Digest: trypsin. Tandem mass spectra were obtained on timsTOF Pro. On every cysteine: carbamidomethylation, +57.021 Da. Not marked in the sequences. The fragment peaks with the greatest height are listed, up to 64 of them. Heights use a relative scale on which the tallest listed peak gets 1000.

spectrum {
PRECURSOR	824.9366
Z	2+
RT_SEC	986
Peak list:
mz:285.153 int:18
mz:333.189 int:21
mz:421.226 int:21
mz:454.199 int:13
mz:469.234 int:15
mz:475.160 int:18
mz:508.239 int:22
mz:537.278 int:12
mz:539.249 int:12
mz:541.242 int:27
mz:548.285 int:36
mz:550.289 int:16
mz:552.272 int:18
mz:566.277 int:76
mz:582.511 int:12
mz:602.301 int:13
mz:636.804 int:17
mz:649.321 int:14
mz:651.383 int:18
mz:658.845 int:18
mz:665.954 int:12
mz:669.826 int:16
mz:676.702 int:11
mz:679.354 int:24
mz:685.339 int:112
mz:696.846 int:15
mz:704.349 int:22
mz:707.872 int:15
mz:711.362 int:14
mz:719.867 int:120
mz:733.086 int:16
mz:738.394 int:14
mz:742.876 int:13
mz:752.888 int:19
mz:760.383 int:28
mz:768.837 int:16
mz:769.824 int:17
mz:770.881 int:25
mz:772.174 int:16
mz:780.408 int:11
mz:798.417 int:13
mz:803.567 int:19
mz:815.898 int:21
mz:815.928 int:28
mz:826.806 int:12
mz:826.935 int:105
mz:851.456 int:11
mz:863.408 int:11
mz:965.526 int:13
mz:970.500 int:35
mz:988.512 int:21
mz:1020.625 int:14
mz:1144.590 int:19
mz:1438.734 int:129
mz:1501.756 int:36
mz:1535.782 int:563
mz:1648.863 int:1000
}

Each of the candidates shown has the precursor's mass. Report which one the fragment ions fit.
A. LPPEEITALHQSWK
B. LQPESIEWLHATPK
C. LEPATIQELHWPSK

A, LPPEEITALHQSWK. The matched b and y ions number 13 for A, 1 for B and 1 for C.

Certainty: 0.99
Assignments: 333.189 y2; 548.285 y4; 566.277 b5; 658.845 b12²⁺; 679.354 b6; 685.339 y5; 711.362 y12-NH3²⁺; 719.867 y12²⁺; 742.876 b13-H2O²⁺; 780.408 b7; 798.417 y6; 815.928 precursor-H2O²⁺; 851.456 b8; 970.500 y8; 1438.734 y12; 1535.782 y13; 1648.863 precursor